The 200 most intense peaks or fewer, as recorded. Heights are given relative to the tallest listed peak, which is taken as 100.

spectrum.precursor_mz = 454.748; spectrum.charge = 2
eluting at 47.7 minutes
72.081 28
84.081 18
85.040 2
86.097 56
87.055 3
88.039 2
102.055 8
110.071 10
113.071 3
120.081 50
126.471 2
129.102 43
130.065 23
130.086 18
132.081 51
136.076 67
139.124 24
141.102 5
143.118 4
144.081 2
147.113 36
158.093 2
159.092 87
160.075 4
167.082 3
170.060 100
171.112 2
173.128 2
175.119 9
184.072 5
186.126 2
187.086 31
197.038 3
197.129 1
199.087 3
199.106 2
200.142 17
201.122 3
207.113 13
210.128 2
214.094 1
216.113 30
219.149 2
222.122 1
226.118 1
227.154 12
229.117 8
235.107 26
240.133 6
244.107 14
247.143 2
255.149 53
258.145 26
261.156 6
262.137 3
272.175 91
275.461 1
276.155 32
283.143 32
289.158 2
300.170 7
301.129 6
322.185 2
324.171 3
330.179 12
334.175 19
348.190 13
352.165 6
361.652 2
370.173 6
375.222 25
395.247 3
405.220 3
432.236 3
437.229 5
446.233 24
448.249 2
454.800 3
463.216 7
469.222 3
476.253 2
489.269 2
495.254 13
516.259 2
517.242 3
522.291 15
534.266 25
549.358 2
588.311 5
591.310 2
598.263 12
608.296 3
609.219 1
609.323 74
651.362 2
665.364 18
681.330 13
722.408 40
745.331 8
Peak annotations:
72.08 → imm(V)
84.08 → imm(K-NH3)
86.10 → imm(L/I)
102.06 → imm(E)
120.08 → imm(F)
129.10 → y1-H2O
130.09 → y1-NH3
147.11 → y1
159.09 → imm(W)
173.13 → IS-CO internal
201.12 → IS internal
207.11 → SF-CO internal
219.15 → FV-CO internal
229.12 → VE internal
235.11 → SF internal
247.14 → FV internal
258.15 → y2-H2O
272.18 → a2
276.16 → y2
300.17 → b2
330.18 → ISF-H2O internal
334.18 → SFV internal
348.19 → ISF internal
375.22 → y3
446.23 → precursor-NH3²⁺
463.22 → SFVE internal
516.26 → b4-H2O
522.29 → y4
534.27 → b4
591.31 → y5-H2O
609.32 → y5
722.41 → y6
Interpretation: WISFVEK, 99%
Modified residues: none
Chemical formula: C45H65N9O11
Matched intensity: 54%
Cleavages seen: 6 of 6
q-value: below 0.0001
Neutral mass: 907.481 Da
Stretches of unproven order: none

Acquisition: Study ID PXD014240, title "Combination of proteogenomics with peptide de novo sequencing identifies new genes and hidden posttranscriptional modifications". Organism(s): Sordaria macrospora. Digestion was done with trypsin.